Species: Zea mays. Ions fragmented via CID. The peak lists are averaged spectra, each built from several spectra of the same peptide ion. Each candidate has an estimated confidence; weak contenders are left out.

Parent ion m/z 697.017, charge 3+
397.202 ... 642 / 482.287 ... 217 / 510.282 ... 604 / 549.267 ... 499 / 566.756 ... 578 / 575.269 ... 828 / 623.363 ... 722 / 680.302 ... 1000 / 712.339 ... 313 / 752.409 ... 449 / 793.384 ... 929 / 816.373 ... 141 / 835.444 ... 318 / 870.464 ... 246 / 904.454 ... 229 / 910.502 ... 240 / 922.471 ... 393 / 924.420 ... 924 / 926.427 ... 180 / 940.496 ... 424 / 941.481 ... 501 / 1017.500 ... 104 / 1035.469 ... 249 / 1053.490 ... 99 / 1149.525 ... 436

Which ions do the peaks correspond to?
397.20 (b4), 482.29 (a5), 510.28 (b5), 549.27 (y4), 566.76 (y9-17^2), 575.27 (y9^2), 623.36 (b6), 680.30 (y5), 752.41 (b7), 793.38 (y6), 835.44 (b8-18), 922.47 (b9-18), 924.42 (y7), 940.50 (b9), 1035.47 (y8-17), 1149.53 (y9)

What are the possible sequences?
PLADIIETSPQMLMEC[+57.0215]LK (99%)

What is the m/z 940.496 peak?
It is b9 at m/z 940.496: the first 9 residues (PLADIIETS), charge 1+.

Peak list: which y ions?
y4, y5, y6, y7 and y9.